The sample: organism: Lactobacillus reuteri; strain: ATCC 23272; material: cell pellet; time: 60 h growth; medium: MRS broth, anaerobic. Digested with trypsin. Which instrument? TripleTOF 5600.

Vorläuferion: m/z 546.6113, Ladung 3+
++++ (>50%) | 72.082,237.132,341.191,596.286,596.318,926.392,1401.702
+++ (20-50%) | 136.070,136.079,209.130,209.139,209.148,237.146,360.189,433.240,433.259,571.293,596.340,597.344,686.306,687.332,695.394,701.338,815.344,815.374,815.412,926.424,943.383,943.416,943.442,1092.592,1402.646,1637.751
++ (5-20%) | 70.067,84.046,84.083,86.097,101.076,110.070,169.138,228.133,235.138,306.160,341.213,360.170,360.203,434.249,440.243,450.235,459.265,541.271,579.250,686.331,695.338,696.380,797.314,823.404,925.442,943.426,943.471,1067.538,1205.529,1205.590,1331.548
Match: HVPVYVQEDMVGHK
Chance of being right: 99%
Molecular formula: C73H112N20O21S | Theoretical neutral mass: 1636.8032 Da | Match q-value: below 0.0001 | Protein: Small ribosomal subunit protein uS19 (rpsS, A5VLK1) | Residues: 57-70 | Organism: Limosilactobacillus reuteri | Observed mass: 1636.812 Da | Order not fixed by the main ion series: H1-V2, P3-V4, M10-V11, G12-K14
Peak annotations:
70.067: imm. P
72.082: imm. V
84.046: imm. E-H2O
84.083: imm. K-NH3
110.070: imm. H
209.139: a2
228.133: VQ internal
237.132: b2
341.191: y3
360.189: PVY internal
433.259: b4
459.265: VPVY internal
571.293: y5
596.318: b5
686.331: y6
695.394: b6
701.338: y12^2
815.374: y7
925.442: y8-H2O
926.392: y8-NH3
943.426: y8
1067.538: b9
1205.590: y10
1401.702: y12